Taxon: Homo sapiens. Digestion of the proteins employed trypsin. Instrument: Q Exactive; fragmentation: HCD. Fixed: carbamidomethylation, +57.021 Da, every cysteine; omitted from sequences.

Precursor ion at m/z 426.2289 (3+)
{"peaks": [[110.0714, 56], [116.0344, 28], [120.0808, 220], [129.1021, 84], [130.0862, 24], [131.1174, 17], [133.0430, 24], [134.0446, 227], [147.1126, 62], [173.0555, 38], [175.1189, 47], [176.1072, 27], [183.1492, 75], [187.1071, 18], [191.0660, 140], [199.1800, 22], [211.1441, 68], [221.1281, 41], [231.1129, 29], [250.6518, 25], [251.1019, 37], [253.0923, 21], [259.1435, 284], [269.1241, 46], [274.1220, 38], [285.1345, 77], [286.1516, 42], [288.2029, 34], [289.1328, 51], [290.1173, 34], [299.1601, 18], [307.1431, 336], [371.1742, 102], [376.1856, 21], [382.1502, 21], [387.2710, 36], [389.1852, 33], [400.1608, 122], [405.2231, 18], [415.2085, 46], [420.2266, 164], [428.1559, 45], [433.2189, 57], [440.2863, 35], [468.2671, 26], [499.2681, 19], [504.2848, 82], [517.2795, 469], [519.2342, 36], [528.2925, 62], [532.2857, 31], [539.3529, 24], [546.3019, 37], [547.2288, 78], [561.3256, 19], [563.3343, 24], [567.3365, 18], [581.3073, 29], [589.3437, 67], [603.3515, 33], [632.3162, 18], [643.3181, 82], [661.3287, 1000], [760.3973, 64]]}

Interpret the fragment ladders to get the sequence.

Precursor (3+) at m/z 426.2289: neutral mass 1275.665 Da.

y ladder as read from the C-terminus, with water plus a proton (19.018) as the base:
y1 147.1126: +128.0948 = K
y2 307.1431: +160.0305 = C(+57.02)
y3 420.2266: +113.0835 = L/I
y4 517.2795: +97.0529 = P
From the last y ion up to MH+: 759.39 = an open gap

Start at 1.007 (a proton) and follow the b series from the N-terminus:
b2 286.1516: +285.1443 = perhaps E + R, or V + W (order unknown)
b3 433.2189: +147.0673 = F
b4 546.3019: +113.0830 = L/I
b5 661.3287: +115.0268 = D
b6 760.3973: +99.0686 = V

Putting the steps together: <gap 285.1443>FLDVPLCK. This is not a full sequence. Mass does not tell L from I, so L stands for either.

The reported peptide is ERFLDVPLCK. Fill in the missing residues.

ER weighs 285.144, for the gap of 285.1443.
The whole peptide comes to 1275.665 Da, against 1275.665 measured.

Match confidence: almost certain
Marked peaks:
imm F: 120.0808
y1-H2O: 129.1021
y1-NH3: 130.0862
imm C(cam): 133.0430
y1: 147.1126
internal PL-CO: 183.1492
internal PL: 211.1441
y4²⁺: 259.1435
b2-NH3: 269.1241
internal LC: 274.1220
b2: 286.1516
y2-H2O: 289.1328
y2-NH3: 290.1173
y2: 307.1431
internal PLC: 371.1742
internal FLD: 376.1856
a3: 405.2231
b3-H2O: 415.2085
y3: 420.2266
b3: 433.2189
y4-H2O: 499.2681
y4: 517.2795
b4-H2O: 528.2925
internal RFLD: 532.2857
b4: 546.3019
b5-H2O: 643.3181
b5: 661.3287
b6: 760.3973